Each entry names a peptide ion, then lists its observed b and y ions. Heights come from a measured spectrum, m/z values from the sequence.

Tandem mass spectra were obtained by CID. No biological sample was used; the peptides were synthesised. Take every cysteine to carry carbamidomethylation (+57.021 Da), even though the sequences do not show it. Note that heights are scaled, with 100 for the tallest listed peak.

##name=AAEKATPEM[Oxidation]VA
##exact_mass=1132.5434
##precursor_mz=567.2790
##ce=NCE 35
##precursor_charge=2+
189.123 [3] "y2"
272.124 [1] "b3"
336.159 [8] "y3"
400.219 [5] "b4"
465.201 [2] "y4"
471.256 [10] "b5"
473.221 [71] "b9++"
496.242 [3] "y9++"
522.755 [100] "b10++"
562.254 [5] "y5"
572.304 [6] "b6"
663.302 [9] "y6"
669.357 [1] "b7"
734.339 [3] "y7"
798.399 [4] "b8"
862.434 [1] "y8"
945.435 [28] "b9"
991.477 [2] "y9"

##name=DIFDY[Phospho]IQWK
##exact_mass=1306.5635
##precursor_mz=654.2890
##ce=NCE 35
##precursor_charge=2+
229.118 [7] "b2"
333.192 [6] "y2"
376.187 [4] "b3"
461.251 [4] "y3"
491.214 [3] "b4"
540.234 [100] "y7++"
574.335 [8] "y4"
596.776 [1] "y8++"
734.243 [6] "b5"
817.364 [8] "y5"
847.327 [4] "b6"
932.391 [24] "y6"
975.386 [6] "b7"
1079.460 [41] "y7"
1161.465 [5] "b8"

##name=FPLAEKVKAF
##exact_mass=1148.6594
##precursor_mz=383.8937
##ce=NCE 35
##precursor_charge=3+
166.086 [4] "y1"
183.113 [2] "y3++"
237.123 [1] "y2"
245.128 [3] "b2"
296.694 [2] "y5++"
361.216 [2] "y6++"
365.218 [5] "y3"
396.734 [4] "y7++"
453.276 [25] "y8++"
457.279 [1] "b8++"
464.287 [4] "y4"
492.797 [13] "b9++"
501.803 [100] "y9++"
558.292 [2] "b5"
592.382 [1] "y5"
792.461 [3] "y7"

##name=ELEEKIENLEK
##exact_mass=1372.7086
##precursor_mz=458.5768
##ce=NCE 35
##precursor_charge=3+
147.113 [4] "y1"
243.134 [4] "b2"
252.145 [3] "y4++"
276.155 [4] "y2"
315.161 [1] "b5++"
316.666 [5] "y5++"
371.703 [2] "b6++"
372.177 [27] "b3"
373.208 [10] "y6++"
389.239 [5] "y3"
436.224 [3] "b7++"
437.256 [68] "y7++"
493.245 [16] "b8++"
501.777 [100] "y8++"
503.282 [35] "y4"
549.787 [5] "b9++"
566.298 [97] "y9++"
614.309 [3] "b10++"
622.840 [3] "y10++"
632.325 [38] "y5"
745.409 [2] "y6"

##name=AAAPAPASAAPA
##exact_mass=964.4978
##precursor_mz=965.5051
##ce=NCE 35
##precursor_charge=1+
311.171 [2] "b4"
382.208 [2] "b5"
479.261 [4] "b6"
637.330 [25] "b8"
708.367 [100] "b9"
752.394 [38] "y9"
779.405 [4] "b10"
823.431 [11] "y10"
876.457 [47] "b11"
894.468 [2] "y11"

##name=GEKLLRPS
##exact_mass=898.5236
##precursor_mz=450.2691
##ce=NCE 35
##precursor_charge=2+
187.071 [4] "b2"
203.103 [20] "y2"
315.166 [9] "b3"
349.221 [30] "b6++"
357.237 [89] "y6++"
359.204 [25] "y3"
397.748 [3] "b7++"
421.758 [5] "y7++"
428.250 [49] "b4"
472.288 [100] "y4"
541.334 [13] "b5"
585.372 [100] "y5"
697.436 [30] "b6"
713.467 [13] "y6"

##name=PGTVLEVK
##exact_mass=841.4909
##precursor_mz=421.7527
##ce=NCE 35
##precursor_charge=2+
147.113 [15] "y1"
155.081 [16] "b2"
246.181 [100] "y2"
256.129 [10] "b3"
294.192 [2] "y5++"
344.716 [2] "y6++"
355.198 [12] "b4"
373.226 [1] "y7++"
375.224 [10] "y3"
468.282 [9] "b5"
488.308 [31] "y4"
587.376 [22] "y5"
597.324 [57] "b6"
688.424 [42] "y6"
696.393 [10] "b7"
745.445 [54] "y7"

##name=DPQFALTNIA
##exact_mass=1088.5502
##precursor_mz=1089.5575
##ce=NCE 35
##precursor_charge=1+
559.251 [2] "b5"
672.335 [7] "b6"
773.383 [9] "b7"
887.426 [11] "b8"
1000.510 [100] "b9"

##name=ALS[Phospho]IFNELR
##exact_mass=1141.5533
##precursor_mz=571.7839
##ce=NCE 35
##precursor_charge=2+
175.119 [5] "y1"
185.128 [12] "b2"
288.203 [22] "y2"
339.682 [20] "y5++"
352.127 [11] "b3"
417.246 [15] "y3"
465.211 [1] "b4"
479.723 [7] "y7++"
531.289 [33] "y4"
536.265 [9] "y8++"
612.279 [4] "b5"
678.357 [100] "y5"
726.322 [3] "b6"
791.441 [19] "y6"
855.365 [3] "b7"
958.439 [53] "y7"
968.449 [1] "b8"

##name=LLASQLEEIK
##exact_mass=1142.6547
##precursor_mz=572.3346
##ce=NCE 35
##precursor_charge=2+
227.175 [22] "b2"
260.197 [5] "y2"
298.213 [6] "b3"
385.245 [3] "b4"
389.239 [6] "y3"
459.251 [5] "y8++"
513.303 [4] "b5"
515.793 [3] "y9++"
518.282 [11] "y4"
626.387 [6] "b6"
631.366 [12] "y5"
755.430 [5] "b7"
759.425 [7] "y6"
846.457 [27] "y7"
884.472 [6] "b8"
917.494 [100] "y8"
997.556 [10] "b9"
1030.578 [3] "y9"

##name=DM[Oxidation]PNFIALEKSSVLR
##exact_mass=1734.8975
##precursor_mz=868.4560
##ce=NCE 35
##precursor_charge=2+
474.165 [6] "b4"
561.336 [12] "y5"
621.234 [6] "b5"
631.877 [2] "y11++"
689.430 [15] "y6"
734.318 [6] "b6"
737.425 [100] "y13++"
805.355 [8] "b7"
810.943 [77] "y14++"
818.473 [17] "y7"
918.439 [4] "b8"
931.557 [10] "y8"
1002.594 [29] "y9"
1047.482 [4] "b9"
1115.678 [17] "y10"
1262.609 [8] "b11"
1473.842 [6] "y13"

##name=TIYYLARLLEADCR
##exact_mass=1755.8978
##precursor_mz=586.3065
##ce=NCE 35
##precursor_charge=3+
215.139 [7] "b2"
335.150 [3] "y2"
378.202 [2] "b3"
382.174 [3] "y6++"
441.248 [4] "b7++"
450.177 [5] "y3"
497.790 [5] "b8++"
516.766 [3] "y8++"
521.214 [8] "y4"
541.266 [2] "b4"
552.285 [8] "y9++"
554.332 [13] "b9++"
608.827 [7] "y10++"
618.853 [4] "b10++"
650.256 [19] "y5"
654.350 [5] "b5"
690.359 [6] "y11++"
711.885 [1] "b12++"
763.340 [4] "y6"
771.890 [100] "y12++"
876.424 [1] "y7"
881.488 [2] "b7"
994.572 [6] "b8"

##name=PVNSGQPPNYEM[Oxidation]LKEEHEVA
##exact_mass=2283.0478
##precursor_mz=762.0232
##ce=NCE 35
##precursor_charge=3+
311.171 [3] "b3"
398.203 [2] "b4"
455.225 [2] "y4"
551.266 [1] "y9++"
583.283 [20] "b6"
584.267 [6] "y5"
680.336 [2] "b7"
697.319 [2] "y11++"
713.310 [3] "y6"
802.867 [4] "y13++"
841.405 [2] "y7"
851.393 [100] "y14++"
891.432 [2] "b9"
915.422 [3] "y15++"
943.933 [7] "y16++"
983.952 [8] "b17++"
987.449 [11] "y17++"
1044.471 [43] "y18++"
1048.473 [8] "b18++"
1054.495 [1] "b10"
1094.005 [3] "y19++"
1101.525 [1] "y9"